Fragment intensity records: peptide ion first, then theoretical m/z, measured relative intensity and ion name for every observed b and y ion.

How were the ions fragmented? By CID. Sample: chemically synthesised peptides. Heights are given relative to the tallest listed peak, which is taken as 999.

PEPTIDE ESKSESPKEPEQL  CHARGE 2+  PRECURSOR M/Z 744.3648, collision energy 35
260.16;120 <y2>
345.18;70 <b3>
372.20;50 <y6^2>
373.17;30 <b7^2>
389.20;20 <y3>
420.73;20 <y7^2>
432.21;140 <b4>
437.22;20 <b8^2>
486.26;909 <y4>
528.76;40 <y9^2>
550.27;50 <b10^2>
561.25;290 <b5>
572.28;30 <y10^2>
614.79;240 <b11^2>
615.30;200 <y5>
636.33;200 <y11^2>
648.28;380 <b6>
678.82;759 <b12^2>
679.84;470 <y12^2>
840.45;999 <y7>
873.43;320 <b8>
927.48;689 <y8>
1002.47;819 <b9>
1056.52;210 <y9>
1099.53;30 <b10>
1143.55;679 <y10>
1228.57;330 <b11>
1271.65;10 <y11>

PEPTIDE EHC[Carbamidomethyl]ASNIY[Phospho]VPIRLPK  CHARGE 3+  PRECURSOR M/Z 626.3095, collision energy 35
244.17;80 <y2>
257.18;20 <y4^2>
267.11;70 <b2>
313.72;10 <y5^2>
350.13;50 <b6^2>
357.25;70 <y3>
362.25;689 <y6^2>
406.67;10 <b7^2>
411.78;340 <y7^2>
427.14;40 <b3>
498.18;110 <b4>
513.35;180 <y4>
528.19;70 <b8^2>
533.30;190 <y8^2>
577.72;170 <b9^2>
585.21;120 <b5>
589.84;240 <y9^2>
626.43;10 <y5>
646.86;130 <y10^2>
690.38;509 <y11^2>
699.25;50 <b6>
723.49;649 <y6>
725.89;410 <y12^2>
760.84;40 <b12^2>
805.91;999 <y13^2>
812.34;20 <b7>
817.38;120 <b13^2>
822.56;130 <y7>
865.91;60 <b14^2>
874.44;40 <y14^2>
1055.37;50 <b8>
1065.59;160 <y8>
1154.43;60 <b9>

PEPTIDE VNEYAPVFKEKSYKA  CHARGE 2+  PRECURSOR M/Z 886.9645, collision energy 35
343.16;90 <b3>
381.21;40 <y3>
427.24;10 <y7^2>
468.25;70 <y4>
500.78;10 <y8^2>
506.22;40 <b4>
524.78;20 <b9^2>
550.31;20 <y9^2>
577.26;70 <b5>
596.34;130 <y5>
598.84;40 <y10^2>
634.36;40 <y11^2>
674.31;30 <b6>
696.86;30 <b12^2>
715.89;200 <y12^2>
725.38;90 <y6>
773.38;40 <b7>
778.39;80 <b13^2>
780.41;380 <y13^2>
837.43;140 <y14^2>
842.44;869 <b14^2>
853.48;100 <y7>
920.45;30 <b8>
1000.55;120 <y8>
1099.61;20 <y9>
1177.59;70 <b10>
1196.67;999 <y10>
1267.70;220 <y11>
1305.68;120 <b11>
1392.72;30 <b12>
1430.77;80 <y12>
1555.78;70 <b13>
1559.81;20 <y13>